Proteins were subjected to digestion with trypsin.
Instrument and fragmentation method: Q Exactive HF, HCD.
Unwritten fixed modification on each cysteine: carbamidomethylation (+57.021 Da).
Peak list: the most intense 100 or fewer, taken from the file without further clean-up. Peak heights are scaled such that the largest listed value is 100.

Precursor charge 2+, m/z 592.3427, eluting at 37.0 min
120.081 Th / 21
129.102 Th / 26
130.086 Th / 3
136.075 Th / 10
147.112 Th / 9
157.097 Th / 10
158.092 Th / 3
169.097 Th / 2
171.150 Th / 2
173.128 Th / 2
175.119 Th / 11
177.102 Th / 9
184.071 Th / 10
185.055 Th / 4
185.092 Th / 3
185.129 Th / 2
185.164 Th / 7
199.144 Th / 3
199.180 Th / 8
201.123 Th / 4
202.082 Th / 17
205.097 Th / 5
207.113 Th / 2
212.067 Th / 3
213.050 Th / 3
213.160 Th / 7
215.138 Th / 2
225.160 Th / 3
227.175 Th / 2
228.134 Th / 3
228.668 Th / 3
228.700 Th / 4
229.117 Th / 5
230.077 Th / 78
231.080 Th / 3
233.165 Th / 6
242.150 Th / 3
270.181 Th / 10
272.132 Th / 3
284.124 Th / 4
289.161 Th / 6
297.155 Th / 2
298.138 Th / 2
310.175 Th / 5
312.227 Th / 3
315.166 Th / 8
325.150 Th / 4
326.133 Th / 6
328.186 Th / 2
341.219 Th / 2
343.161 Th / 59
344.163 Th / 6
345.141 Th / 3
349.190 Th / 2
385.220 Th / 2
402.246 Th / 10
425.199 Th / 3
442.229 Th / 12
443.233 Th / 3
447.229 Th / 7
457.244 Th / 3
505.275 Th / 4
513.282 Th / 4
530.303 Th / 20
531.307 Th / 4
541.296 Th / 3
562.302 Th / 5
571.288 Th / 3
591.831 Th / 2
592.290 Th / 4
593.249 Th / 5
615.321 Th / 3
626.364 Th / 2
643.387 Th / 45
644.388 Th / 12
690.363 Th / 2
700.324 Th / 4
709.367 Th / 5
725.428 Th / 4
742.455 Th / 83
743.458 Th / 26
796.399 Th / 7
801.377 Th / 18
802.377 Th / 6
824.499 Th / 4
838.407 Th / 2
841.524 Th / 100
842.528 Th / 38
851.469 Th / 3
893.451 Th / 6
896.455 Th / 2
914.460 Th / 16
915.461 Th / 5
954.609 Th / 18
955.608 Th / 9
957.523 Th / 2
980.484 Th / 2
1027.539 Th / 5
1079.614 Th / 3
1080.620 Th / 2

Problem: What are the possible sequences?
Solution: NDIVVLQLNR
Confidence in the match: 99%
Also possible: none found

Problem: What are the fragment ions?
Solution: 158.09 y_1-NH3, 171.15 internal-VV-CO, 175.12 y_1, 185.16 internal-IV-CO, 199.14 internal-VV, 201.12 internal-DI-CO, 202.08 a_2, 212.07 b_2-H2O, 213.05 b_2-NH3, 213.16 internal-IV, 228.13 internal-LN, 229.12 internal-DI, 230.08 b_2, 231.08 b_2 13C, 242.15 internal-LQ, 272.13 y_2-NH3, 289.16 y_2, 312.23 internal-IVV, 315.17 a_3, 325.15 b_3-H2O, 326.13 b_3-NH3, 328.19 internal-DIV, 341.22 internal-VLQ, 343.16 b_3, 344.16 b_3 13C, 385.22 y_3-NH3, 402.25 y_3, 425.20 b_4-NH3, 442.23 b_4, 443.23 b_4 13C, 513.28 y_4-NH3, 530.30 y_4, 531.31 y_4 13C, 541.30 b_5, 626.36 y_5-NH3, 643.39 y_5, 644.39 y_5 13C, 725.43 y_6-NH3, 742.46 y_6, 743.46 y_6 13C, 824.50 y_7-NH3, 841.52 y_7, 842.53 y_7 13C, 954.61 y_8, 955.61 y_8 13C